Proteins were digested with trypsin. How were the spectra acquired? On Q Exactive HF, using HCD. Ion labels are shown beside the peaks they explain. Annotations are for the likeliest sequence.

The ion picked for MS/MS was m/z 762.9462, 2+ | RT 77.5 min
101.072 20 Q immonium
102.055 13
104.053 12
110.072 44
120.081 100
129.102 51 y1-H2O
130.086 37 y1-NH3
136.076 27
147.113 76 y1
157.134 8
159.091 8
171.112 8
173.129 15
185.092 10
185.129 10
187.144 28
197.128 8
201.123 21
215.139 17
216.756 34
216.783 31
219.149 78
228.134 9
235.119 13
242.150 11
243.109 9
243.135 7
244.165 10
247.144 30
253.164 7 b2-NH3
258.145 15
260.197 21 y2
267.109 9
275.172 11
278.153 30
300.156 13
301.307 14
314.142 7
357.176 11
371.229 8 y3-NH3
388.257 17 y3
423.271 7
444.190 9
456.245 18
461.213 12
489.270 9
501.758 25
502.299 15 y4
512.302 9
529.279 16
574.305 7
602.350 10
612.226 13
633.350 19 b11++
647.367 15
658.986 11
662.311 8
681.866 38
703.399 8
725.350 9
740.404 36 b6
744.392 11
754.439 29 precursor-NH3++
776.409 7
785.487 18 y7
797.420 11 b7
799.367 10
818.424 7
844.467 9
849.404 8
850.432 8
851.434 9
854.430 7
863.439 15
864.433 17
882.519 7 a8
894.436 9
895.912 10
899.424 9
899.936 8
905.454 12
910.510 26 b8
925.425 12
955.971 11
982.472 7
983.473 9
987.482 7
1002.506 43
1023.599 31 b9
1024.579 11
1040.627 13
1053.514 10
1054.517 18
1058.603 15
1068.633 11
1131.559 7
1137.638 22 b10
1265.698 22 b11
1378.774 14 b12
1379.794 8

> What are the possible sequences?
LRQNLDGLLNQLK [very strong]
Likely also present: TLTGKTITLEVEPSDTIENVK/3 at m/z 763.41, with 215.139 [b2], 489.270 [y4], 602.350 [b6], 703.399 [y6], 818.424 [y7], 905.454 [y8], 1002.506 [y9], 1058.603 [b10], 1131.559 [y10]